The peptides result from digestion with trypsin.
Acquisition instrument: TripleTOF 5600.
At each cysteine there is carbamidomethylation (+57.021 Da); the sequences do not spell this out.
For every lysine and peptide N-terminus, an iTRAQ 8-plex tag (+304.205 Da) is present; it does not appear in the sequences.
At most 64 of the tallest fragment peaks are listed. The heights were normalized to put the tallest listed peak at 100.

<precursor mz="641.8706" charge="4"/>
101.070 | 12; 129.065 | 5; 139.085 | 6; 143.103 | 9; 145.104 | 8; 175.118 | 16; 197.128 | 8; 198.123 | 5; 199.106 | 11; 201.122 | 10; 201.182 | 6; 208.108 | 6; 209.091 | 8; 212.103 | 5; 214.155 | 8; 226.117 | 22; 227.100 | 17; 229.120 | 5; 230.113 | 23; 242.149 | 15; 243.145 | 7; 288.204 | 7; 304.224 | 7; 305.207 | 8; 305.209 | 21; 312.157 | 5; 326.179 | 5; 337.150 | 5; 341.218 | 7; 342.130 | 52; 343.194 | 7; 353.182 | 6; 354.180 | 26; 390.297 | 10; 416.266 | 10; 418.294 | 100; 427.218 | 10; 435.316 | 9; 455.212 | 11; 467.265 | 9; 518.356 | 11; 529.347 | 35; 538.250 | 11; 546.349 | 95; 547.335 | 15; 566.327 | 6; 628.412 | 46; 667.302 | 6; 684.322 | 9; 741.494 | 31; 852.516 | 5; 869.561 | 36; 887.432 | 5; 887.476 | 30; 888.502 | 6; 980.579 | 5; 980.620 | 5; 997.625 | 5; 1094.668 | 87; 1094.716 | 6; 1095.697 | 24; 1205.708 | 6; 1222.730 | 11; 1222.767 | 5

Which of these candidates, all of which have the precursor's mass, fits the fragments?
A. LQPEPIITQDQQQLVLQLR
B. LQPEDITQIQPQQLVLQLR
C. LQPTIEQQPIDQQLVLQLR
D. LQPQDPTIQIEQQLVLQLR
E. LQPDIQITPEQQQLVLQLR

Result: B, LQPEDITQIQPQQLVLQLR. Matching b and y ions: 10 for A, 13 for B, 10 for C, 10 for D and 10 for E.

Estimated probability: 99%
Identified fragments:
- y1 +R, 175.118
- y2 +L, 288.204
- y3 +Q, 416.266
- y4 +L, 529.347
- y5 +V, 628.412
- y6 +L, 741.494
- y7 +Q, 869.561
- y8 +Q, 997.625
- y9 +P, 1094.668
- y10 +Q, 1222.730
- b1 +L, 418.294
- b2 +Q, 546.349
- b5 +PED, 887.476
- y7-NH3, 852.516
- y8-NH3, 980.579
- y10-NH3, 1205.708
- y15-NH3++, 888.502
- a1, 390.297
- a2, 518.356
- internal-QP-CO, 198.123
- internal-DI-CO, 201.122
- internal-TQ-H2O, 212.103
- internal-QI-CO, 214.155
- internal-QP, 226.117
- internal-DI, 229.120
- internal-TQ, 230.113
- internal-QI, 242.149
- internal-QLV, 341.218
- internal-PED, 342.130
- internal-QPQ, 354.180
- internal-PEDI, 455.212
- internal-PQQLV, 566.327
- internal-PEDITQ, 684.322
- imm. Q, 101.070